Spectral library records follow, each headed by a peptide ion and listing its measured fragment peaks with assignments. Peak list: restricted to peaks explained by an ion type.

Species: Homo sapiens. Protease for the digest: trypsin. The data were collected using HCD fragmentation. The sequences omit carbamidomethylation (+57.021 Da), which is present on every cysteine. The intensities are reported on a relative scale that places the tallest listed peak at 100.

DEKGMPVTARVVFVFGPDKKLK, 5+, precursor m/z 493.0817
(561.237,100%) <b(5)+>, (120.082,85%) <F immonium>, (569.014,50%) <y(15)+++>,
(129.103,48%) <y(1)-H2O+>, (785.493,45%) <y(7)+>, (430.196,35%) <b(4)+>,
(932.564,31%) <y(8)+>, (393.250,27%) <y(7)++>, (728.473,24%) <y(6)+>,
(466.786,23%) <y(8)++>, (634.722,19%) <y(17)+++ iso1>, (412.184,16%) <b(4)-H2O+>,
(364.741,14%) <y(6)++>, (658.295,14%) <b(6)+>, (516.391,13%) <y(4)+>,
(147.113,13%) <y(1)+>, (341.186,13%) <int PDK>, (355.733,11%) <y(6)-H2O++>,
(639.387,11%) <y(11)++>, (217.084,10%) <a(2)+>, (388.294,10%) <y(3)+>,
(245.078,10%) <b(2)+>, (384.244,9%) <y(7)-H2O++>, (535.329,9%) <y(14)+++>,
(602.034,9%) <y(16)+++>, (634.386,9%) <y(17)+++>, (398.205,9%) <int GPDK>,
(130.087,8%) <y(1)-NH3+>, (329.649,8%) <b(6)++>, (853.014,8%) <y(15)++>,
(631.413,8%) <y(5)+>, (270.110,8%) <int GPD>
Reliability: 99%